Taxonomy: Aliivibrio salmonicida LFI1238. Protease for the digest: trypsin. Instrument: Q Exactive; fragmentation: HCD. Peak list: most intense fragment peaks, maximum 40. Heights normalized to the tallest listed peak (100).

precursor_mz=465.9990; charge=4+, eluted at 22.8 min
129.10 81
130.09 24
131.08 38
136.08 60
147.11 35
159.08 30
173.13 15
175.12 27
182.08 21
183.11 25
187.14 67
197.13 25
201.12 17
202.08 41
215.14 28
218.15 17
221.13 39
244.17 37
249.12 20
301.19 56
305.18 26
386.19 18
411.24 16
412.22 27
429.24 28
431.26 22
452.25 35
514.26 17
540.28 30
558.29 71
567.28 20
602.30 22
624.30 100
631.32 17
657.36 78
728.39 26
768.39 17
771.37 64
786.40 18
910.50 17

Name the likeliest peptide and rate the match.
1. TLKEGQAVTFEVEQGPK - almost certain, 99%

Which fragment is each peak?
147.11: y1+ | 244.17: y2+ | 301.19: y3+ | 429.24: y4+ | 558.29: y5+ | 786.40: y7+ | 215.14: b2+ | 657.36: b6+ | 728.39: b7+ | 129.10: y1-H2O+ | 130.09: y1-NH3+ | 411.24: y4-H2O+ | 412.22: y4-NH3+ | 540.28: y5-H2O+ | 768.39: y7-H2O+ | 197.13: b2-H2O+ | 910.50: b9-H2O+ | 187.14: a2+ | 173.13: internal-VT-CO | 183.11: internal-VT-H2O | 201.12: internal-VT | 221.13: internal-TF-CO | 249.12: internal-TF
Likely interfering peptide: GTFGDFSAK, charge 2, m/z 465.22; its peaks: 159.08: b2+ | 218.15: y2+ | 305.18: y3+ | 452.25: y4+ | 567.28: y5+ | 624.30: y6+ | 771.37: y7+